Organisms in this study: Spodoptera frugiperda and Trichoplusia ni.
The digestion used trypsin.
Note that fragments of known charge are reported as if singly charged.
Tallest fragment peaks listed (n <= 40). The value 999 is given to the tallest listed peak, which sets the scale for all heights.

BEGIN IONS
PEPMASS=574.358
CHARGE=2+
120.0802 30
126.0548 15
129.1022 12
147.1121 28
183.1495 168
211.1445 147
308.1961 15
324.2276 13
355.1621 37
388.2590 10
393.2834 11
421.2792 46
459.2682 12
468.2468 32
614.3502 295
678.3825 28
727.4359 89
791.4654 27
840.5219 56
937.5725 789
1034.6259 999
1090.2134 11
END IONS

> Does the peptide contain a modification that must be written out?
No, nothing to report.

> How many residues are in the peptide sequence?
Peptide length = 10 residues.

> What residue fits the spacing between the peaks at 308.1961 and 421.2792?
The separation is 113.0831, consistent with leucine or isoleucine (L/I) at residue mass 113.0841.

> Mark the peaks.
147.1121 y1
388.2590 y3
614.3502 y5
727.4359 y6
840.5219 y7
937.5725 y8
1034.6259 y9
211.1445 b2
308.1961 b3
421.2792 b4
129.1022 y1-H2O
183.1495 a2
393.2834 a4
324.2276 PLL internal
355.1621 PEQ internal
468.2468 LPEQ internal
678.3825 PLLPEQ internal

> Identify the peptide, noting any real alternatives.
{"IPPLLPEQLK": 0.99}

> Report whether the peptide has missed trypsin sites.
No missed sites.

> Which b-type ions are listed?
b2, b3 and b4.

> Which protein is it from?
Protein lin-37 homolog (LOC118269066, A0A2H1WK65, Spodoptera frugiperda), residues 150 to 159 (shared; other genes: 1).

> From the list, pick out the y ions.
y1, y3, y5, y6, y7, y8 and y9.